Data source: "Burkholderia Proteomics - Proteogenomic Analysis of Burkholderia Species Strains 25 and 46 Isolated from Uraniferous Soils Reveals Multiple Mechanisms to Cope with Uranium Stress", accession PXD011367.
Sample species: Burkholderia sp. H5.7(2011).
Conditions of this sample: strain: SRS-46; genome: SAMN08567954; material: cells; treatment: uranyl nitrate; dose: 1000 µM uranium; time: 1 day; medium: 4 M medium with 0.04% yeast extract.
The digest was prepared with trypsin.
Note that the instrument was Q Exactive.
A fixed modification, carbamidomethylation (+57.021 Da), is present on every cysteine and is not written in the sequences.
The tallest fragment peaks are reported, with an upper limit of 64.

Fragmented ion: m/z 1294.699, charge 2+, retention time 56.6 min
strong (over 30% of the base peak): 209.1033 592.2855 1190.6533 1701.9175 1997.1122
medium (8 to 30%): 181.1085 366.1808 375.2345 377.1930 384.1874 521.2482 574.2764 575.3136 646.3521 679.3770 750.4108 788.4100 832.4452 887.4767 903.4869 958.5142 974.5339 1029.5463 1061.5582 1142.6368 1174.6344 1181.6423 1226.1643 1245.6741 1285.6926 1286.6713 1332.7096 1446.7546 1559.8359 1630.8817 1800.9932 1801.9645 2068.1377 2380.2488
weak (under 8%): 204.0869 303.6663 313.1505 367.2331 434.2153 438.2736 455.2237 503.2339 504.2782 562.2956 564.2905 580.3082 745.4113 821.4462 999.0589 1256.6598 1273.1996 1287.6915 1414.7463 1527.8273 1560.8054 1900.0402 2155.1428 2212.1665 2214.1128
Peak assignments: 375.2345 = y3 | 504.2782 = y4 | 575.3136 = y5 | 646.3521 = y6 | 1190.6533 = y26^2 | 1226.1643 = y27^2 | 209.1033 = b2 | 377.1930 = b4 | 434.2153 = b5 | 1527.8273 = y16-H2O | 1181.6423 = y26-H2O^2 | 181.1085 = a2 | 1285.6926 = precursor-H2O^2 | 367.2331 = int(APVV) | 438.2736 = int(PVVAA)
Likeliest peptide: HAPAGTAPVVAALNTALSAASAAAESVR(me)
Assignment confidence: 30%
Competing matches: HAPAGTAPVVAALNTALSAASAAAE(me)SVR (10%)
Too few site-determining ions to place the modification firmly.
Observed mass: 2587.383 Da